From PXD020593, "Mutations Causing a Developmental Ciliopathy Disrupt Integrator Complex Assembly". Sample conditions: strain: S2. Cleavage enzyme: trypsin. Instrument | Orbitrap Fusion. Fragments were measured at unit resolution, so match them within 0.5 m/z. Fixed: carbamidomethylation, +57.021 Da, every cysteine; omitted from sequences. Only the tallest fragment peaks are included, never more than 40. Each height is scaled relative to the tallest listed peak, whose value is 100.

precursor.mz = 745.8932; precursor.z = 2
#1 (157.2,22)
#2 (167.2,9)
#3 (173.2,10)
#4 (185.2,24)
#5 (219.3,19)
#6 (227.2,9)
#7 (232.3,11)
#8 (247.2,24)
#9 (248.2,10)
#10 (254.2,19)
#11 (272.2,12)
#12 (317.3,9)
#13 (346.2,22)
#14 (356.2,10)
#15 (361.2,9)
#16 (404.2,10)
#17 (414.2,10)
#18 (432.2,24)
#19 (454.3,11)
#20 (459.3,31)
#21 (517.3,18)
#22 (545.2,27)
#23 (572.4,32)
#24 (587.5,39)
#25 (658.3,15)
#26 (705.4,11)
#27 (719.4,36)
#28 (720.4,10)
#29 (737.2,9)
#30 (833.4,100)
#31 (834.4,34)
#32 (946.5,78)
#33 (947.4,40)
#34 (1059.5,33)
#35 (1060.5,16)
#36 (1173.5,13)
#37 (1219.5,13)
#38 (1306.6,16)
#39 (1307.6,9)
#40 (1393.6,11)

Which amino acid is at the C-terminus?
Arginine, R.

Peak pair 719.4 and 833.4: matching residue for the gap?
The gap is 114.0, which matches asparagine (N), residue mass 114.0.

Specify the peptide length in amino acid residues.
It contains 13 residues.

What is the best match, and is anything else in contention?
PSSCLINFLLNGR
Estimated confidence: 0.99

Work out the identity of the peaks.
a2 or y1-H2O at 157.2, b2-H2O at 167.2, b2 at 185.2, y2 at 232.3, b3-H2O at 254.2, b3 at 272.2, y3 at 346.2, a4 at 404.2, b4-H2O at 414.2, b4 at 432.2, y4 at 459.3, a5 at 517.3, b5 at 545.2, y5 at 572.4, b6 at 658.3, y6 at 719.4, y6 isotope at 720.4, parent-H2O 2+ at 737.2, y7 at 833.4, y7 isotope at 834.4, y8 at 946.5, y8 isotope at 947.4, y9 at 1059.5, y9 isotope at 1060.5, y10 at 1219.5, y11 at 1306.6, y11 isotope at 1307.6, y12 at 1393.6